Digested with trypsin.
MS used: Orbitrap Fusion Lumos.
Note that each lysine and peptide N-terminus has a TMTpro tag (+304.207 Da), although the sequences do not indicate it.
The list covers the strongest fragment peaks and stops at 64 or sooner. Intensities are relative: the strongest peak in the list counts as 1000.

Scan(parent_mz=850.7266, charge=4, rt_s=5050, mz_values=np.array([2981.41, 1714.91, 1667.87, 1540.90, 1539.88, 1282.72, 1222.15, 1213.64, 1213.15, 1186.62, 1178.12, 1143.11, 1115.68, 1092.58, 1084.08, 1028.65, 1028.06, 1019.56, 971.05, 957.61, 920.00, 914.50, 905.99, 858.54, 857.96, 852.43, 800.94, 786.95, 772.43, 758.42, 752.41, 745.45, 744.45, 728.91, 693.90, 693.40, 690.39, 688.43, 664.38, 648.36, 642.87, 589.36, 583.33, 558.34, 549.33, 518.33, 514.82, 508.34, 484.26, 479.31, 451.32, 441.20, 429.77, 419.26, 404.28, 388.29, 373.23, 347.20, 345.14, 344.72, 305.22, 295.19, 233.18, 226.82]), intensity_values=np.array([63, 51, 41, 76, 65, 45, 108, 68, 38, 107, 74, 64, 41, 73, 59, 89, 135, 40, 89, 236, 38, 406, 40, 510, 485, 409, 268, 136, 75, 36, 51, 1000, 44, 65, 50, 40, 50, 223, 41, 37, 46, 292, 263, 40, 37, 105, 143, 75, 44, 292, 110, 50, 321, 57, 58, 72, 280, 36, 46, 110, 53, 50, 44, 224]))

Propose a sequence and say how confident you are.
VNAVGLVASTENLINGSATKPGDVHTAR
Estimated probability: 99%
Other contenders: none in contention

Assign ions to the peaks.
b5: 745.45
b6: 858.54
y14(2+): 857.96
y8: 852.43
y15(2+): 914.50
b3: 589.36
y13(2+): 800.94
y5: 583.33
b7: 957.61
b4: 688.43
y17(2+): 1028.06
y21(2+): 1222.15
y20(2+): 1186.62
b2: 518.33
y16(2+): 971.05
b8: 1028.65
y12(2+): 772.43
y20-NH3(2+): 1178.12
y18(2+): 1092.58
y21-NH3(2+): 1213.64
y11(2+): 728.91
y19(2+): 1143.11
y18-NH3(2+): 1084.08
b1: 404.28
tag ion: 305.22
y14: 1714.91
y10(2+) 13C: 693.90
y9(2+): 642.87
internal-TEN: 345.14
y4: 484.26
b9: 1115.68
y10(2+): 693.40
y15-NH3(2+): 905.99
y17-NH3(2+): 1019.56
y21-H2O(2+): 1213.15
y3: 347.20